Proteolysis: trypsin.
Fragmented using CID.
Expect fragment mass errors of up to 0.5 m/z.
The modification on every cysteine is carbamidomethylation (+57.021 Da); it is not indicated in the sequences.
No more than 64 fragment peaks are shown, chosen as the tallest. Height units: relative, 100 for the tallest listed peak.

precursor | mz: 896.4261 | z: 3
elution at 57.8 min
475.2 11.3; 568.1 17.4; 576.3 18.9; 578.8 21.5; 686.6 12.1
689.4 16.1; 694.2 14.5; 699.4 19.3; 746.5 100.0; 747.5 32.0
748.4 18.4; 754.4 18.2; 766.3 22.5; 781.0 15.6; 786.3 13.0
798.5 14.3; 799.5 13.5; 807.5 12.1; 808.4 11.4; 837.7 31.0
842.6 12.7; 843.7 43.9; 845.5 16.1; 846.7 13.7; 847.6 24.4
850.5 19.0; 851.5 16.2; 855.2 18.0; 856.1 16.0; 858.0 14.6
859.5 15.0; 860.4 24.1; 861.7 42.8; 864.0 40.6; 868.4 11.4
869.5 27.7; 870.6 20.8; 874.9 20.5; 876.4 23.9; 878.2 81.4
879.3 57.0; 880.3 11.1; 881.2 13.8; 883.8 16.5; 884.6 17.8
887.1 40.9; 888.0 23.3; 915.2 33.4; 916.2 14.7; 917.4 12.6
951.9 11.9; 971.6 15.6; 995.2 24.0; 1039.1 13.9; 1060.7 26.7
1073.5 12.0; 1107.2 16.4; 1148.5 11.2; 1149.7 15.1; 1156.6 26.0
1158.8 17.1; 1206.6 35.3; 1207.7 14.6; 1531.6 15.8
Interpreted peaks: 746.5 is y7 | 843.7 is y16++ | 887.1 is y17++ | 915.2 is b17++ | 747.5 is y7 isotope | 1060.7 is y20++ | 1156.6 is y11 | 995.2 is y19++ | 766.3 is b14++ | 578.8 is y11++ | 699.4 is b6 | 576.3 is y5 | 568.1 is b5 | 1158.8 is y22++ | 1107.2 is b21++ | 689.4 is y6 | 1531.6 is b14 | 971.6 is b18++ | 859.5 is y8 | 786.3 is b7 | 686.6 is y13++ | 1073.5 is b10 | 951.9 is y18++ | 475.2 is y4
Proposed peptide: IEEPVMSESANEQSPEAIGLTEAQK
P(correct): 0.99
Mods: none
Elemental formula: C112H183N29O45S
Error: -2.9 ppm
Cleavages seen: 14 of 24
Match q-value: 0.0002
Observed mass: 2686.256 Da
Stretches of unproven order: I1-E3, P4-V5, N11-E12, Q13-S14, P15-A17, E22-K25